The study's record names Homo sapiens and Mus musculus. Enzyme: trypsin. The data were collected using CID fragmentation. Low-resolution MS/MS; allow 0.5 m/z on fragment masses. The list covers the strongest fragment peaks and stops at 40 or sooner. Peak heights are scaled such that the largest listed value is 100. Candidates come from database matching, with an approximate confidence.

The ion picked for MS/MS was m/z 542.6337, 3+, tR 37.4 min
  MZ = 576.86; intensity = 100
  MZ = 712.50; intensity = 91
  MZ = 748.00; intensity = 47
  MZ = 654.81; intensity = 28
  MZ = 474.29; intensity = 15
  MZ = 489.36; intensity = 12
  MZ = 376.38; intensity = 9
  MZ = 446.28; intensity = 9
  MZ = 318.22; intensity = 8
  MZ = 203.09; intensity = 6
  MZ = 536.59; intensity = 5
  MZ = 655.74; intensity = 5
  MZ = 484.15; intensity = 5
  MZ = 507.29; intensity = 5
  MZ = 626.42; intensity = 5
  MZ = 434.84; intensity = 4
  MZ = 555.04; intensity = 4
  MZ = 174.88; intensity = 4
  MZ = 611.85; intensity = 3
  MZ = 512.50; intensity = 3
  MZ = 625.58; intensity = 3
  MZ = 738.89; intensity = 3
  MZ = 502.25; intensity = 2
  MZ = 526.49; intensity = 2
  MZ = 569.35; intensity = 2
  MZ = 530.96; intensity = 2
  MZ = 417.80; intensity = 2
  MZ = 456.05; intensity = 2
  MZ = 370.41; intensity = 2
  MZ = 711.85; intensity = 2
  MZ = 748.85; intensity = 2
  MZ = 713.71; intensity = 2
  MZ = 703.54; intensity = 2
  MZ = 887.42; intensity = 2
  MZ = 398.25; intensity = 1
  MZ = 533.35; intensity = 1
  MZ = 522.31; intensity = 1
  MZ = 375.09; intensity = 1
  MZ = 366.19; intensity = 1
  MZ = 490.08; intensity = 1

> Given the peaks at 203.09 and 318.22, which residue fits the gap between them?
It works out to 115.13, which fits aspartate (D) (residue mass 115.03).

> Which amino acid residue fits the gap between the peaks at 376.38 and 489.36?
Observed difference: 112.98. Matching residue: leucine or isoleucine (L/I). Residue mass: 113.08.

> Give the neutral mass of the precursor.
From (m/z − 1.00728) × 3 we get 1624.879 Da.

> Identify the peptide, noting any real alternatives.
#1 MADGVANVEHILK(+229.16) [99%]

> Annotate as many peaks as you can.
  203.09 b2
  318.22 b3
  376.38 y1
  434.84 y5^2
  446.28 a5
  474.29 b5
  489.36 y2
  569.35 b11^2
  576.86 y8^2
  654.81 y10^2
  712.50 y11^2
  748.00 y12^2
  887.42 b9

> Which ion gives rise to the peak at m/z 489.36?
The peak at m/z 489.36 comes from y2, that is, the last 2 residues (LK), charge 1+.